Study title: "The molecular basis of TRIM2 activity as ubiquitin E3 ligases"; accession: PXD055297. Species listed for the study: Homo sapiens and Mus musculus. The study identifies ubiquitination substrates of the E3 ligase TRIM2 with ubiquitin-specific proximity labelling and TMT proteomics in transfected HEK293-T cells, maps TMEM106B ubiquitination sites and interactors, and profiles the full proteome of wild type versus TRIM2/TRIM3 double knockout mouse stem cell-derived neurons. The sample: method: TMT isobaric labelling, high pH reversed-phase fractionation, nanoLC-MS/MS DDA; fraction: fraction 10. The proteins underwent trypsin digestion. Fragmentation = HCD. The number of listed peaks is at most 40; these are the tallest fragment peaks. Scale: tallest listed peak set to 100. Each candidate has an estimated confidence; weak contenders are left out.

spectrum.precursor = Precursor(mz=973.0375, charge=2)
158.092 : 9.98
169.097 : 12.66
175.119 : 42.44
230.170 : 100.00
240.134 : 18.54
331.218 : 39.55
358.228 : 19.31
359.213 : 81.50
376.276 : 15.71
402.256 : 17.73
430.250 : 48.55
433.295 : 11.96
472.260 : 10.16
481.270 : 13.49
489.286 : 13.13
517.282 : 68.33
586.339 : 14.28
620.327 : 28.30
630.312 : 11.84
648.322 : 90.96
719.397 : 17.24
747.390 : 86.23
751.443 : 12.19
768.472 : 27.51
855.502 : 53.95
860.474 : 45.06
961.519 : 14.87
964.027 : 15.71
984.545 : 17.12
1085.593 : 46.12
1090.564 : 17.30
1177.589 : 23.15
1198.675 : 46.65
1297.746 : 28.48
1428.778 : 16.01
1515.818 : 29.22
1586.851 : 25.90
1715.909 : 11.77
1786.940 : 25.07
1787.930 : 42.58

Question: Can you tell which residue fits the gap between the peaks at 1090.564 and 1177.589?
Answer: The two peaks differ by 87.025; this matches serine (S), residue mass 87.032.

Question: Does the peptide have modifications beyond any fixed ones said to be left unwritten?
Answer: Yes, it bears a TMT 6/10/11-plex tag on the N-terminus.

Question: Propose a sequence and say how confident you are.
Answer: [+229.1629]-EASMVITESPAALQLR
P(correct): 99%

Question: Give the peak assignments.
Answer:
* 158.092 = y(1)-NH3
* 169.097 = int PA
* 175.119 = y(1)
* 230.170 = cleaved tag
* 240.134 = int PAA
* 331.218 = a(1)
* 359.213 = b(1)
* 402.256 = a(2)
* 430.250 = b(2)
* 489.286 = a(3)
* 517.282 = b(3)
* 620.327 = a(4)
* 630.312 = b(4)-H2O
* 648.322 = b(4)
* 719.397 = a(5)
* 747.390 = b(5)
* 751.443 = y(7)-NH3
* 768.472 = y(7)
* 855.502 = y(8)
* 860.474 = b(6)
* 961.519 = b(7)
* 964.027 = precursor-H2O++
* 984.545 = y(9)
* 1085.593 = y(10)
* 1090.564 = b(8)
* 1177.589 = b(9)
* 1198.675 = y(11)
* 1297.746 = y(12)
* 1428.778 = y(13)
* 1515.818 = y(14)
* 1586.851 = y(15)

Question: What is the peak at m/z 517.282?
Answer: m/z 517.282 = b(3); the first 3 residues (EAS), charge 1+.

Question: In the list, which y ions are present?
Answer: y1, y7, y8, y9, y10, y11, y12, y13, y14 and y15.

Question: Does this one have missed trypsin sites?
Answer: Missed sites: 0.

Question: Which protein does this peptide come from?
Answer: Stomatin (STOM, P27105, Homo sapiens), residues 236 to 251; it is shared, with other genes numbering 1.